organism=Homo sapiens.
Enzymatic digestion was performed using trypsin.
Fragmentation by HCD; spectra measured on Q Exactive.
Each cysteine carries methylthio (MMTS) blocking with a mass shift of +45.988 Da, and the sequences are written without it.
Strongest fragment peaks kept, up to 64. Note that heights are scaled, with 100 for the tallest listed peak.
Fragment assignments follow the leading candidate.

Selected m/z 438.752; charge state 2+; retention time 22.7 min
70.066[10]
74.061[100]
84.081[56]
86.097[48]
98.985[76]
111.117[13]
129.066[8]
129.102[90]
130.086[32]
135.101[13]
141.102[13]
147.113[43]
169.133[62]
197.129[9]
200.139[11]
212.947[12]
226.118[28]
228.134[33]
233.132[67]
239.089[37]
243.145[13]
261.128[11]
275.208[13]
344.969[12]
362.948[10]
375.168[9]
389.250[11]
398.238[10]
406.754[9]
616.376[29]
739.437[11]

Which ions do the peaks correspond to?
y1 +K 147.113, y2 +K 275.208, y3 +N 389.250, y5 +NI 616.376, b2 +M[+15.9949]L 261.128, b3 +N 375.168, y1-H2O 129.102, y1-NH3 130.086, b2-CH4SO 197.129, a2 233.132, prec-CH4SO²⁺ 406.754, imm(K-NH3) 84.081, imm(L/I) 86.097

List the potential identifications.
M[+15.9949]LNINKK
Est. probability: 99%
Runners-up: none in contention

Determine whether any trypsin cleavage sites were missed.
1 skipped, after K6.

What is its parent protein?
Nucleolar transcription factor 1 (UBTF, P17480), residues 379 to 385.